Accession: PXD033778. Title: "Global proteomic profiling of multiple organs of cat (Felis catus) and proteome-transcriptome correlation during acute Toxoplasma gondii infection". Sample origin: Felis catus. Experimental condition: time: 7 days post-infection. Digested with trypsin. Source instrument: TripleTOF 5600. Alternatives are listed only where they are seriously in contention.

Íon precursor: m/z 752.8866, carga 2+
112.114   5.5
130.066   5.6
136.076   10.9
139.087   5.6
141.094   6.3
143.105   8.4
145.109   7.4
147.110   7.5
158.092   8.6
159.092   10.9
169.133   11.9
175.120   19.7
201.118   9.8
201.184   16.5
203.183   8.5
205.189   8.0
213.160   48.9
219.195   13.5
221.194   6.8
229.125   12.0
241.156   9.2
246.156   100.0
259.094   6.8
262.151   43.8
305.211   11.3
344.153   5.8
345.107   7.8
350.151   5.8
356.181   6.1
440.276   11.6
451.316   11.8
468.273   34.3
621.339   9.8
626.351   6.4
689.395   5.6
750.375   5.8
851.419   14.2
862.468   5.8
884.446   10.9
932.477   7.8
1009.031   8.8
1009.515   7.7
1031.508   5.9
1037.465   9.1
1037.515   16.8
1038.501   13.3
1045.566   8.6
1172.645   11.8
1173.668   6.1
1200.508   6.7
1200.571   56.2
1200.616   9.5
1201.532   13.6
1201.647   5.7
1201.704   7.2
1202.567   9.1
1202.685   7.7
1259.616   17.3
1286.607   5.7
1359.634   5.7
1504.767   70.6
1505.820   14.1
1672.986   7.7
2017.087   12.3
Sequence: (itraq8)-YWTEFLDAR
Reliability: very strong
Close rivals: n/a
Modified residues: an iTRAQ 8-plex tag on the N-terminus; Error: -5.2 ppm; Bonds covered: 7 of 8; Organism: Felis catus; Measured neutral mass: 1503.759 Da; Order not fixed by the main ion series: L6-D7
What each peak is:
112.114   5.5 [none]
130.066   5.6 [none]
136.076   10.9 [immonium Y]
139.087   5.6 [none]
141.094   6.3 [none]
143.105   8.4 [none]
145.109   7.4 [none]
147.110   7.5 [none]
158.092   8.6 [y1-NH3]
159.092   10.9 [immonium W]
169.133   11.9 [none]
175.120   19.7 [y1]
201.118   9.8 [none]
201.184   16.5 [none]
203.183   8.5 [none]
205.189   8.0 [none]
213.160   48.9 [none]
219.195   13.5 [none]
221.194   6.8 [none]
229.125   12.0 [y4-NH3²⁺]
241.156   9.2 [none]
246.156   100.0 [y2]
259.094   6.8 [none]
262.151   43.8 [none]
305.211   11.3 [tag ion]
344.153   5.8 [y3-NH3]
345.107   7.8 [none]
350.151   5.8 [none]
356.181   6.1 [none]
440.276   11.6 [a1]
451.316   11.8 [none]
468.273   34.3 [b1]
621.339   9.8 [y5]
626.351   6.4 [a2]
689.395   5.6 [none]
750.375   5.8 [y6]
851.419   14.2 [y7]
862.468   5.8 [none]
884.446   10.9 [b4]
932.477   7.8 [none]
1009.031   8.8 [none]
1009.515   7.7 [none]
1031.508   5.9 [b5]
1037.465   9.1 [none]
1037.515   16.8 [y8]
1038.501   13.3 [none]
1045.566   8.6 [none]
1172.645   11.8 [none]
1173.668   6.1 [none]
1200.508   6.7 [none]
1200.571   56.2 [none]
1200.616   9.5 [none]
1201.532   13.6 [none]
1201.647   5.7 [none]
1201.704   7.2 [none]
1202.567   9.1 [none]
1202.685   7.7 [none]
1259.616   17.3 [b7]
1286.607   5.7 [none]
1359.634   5.7 [none]
1504.767   70.6 [p]
1505.820   14.1 [none]
1672.986   7.7 [none]
2017.087   12.3 [none]